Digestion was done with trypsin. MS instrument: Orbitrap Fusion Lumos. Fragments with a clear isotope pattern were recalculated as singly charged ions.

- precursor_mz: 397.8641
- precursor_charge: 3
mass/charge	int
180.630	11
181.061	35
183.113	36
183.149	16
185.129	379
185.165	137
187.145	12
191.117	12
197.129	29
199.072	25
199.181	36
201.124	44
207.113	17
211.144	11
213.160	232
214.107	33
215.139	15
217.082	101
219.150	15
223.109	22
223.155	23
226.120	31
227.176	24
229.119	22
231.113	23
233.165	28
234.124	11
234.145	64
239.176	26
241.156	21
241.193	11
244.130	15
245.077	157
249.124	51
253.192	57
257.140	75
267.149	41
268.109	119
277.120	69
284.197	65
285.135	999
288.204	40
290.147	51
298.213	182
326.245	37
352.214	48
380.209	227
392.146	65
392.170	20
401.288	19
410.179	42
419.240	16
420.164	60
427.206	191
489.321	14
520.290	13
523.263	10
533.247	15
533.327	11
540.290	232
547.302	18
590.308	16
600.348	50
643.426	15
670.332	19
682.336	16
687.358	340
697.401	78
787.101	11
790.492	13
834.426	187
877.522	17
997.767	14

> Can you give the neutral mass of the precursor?
With 1.00728 as the proton mass, (m/z − 1.00728) × 3 = 1190.570 Da.

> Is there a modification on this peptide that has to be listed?
No modifications to list.

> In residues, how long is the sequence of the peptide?
Its length is 9 residues.

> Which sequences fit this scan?
LDEFFLHDR [secure]

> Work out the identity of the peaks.
m/z 290.147: y2+
m/z 427.206: y3+
m/z 214.107: y3++
m/z 540.290: y4+
m/z 687.358: y5+
m/z 834.426: y6+
m/z 229.119: b2+
m/z 410.179: y3-NH3+
m/z 523.263: y4-NH3+
m/z 670.332: y5-NH3+
m/z 201.124: a2+
m/z 392.146: int DEF

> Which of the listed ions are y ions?
y2, y3, y4, y5 and y6.

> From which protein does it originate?
Cytosolic neutral trehalase (NTH1, P32356), residues 462 to 470.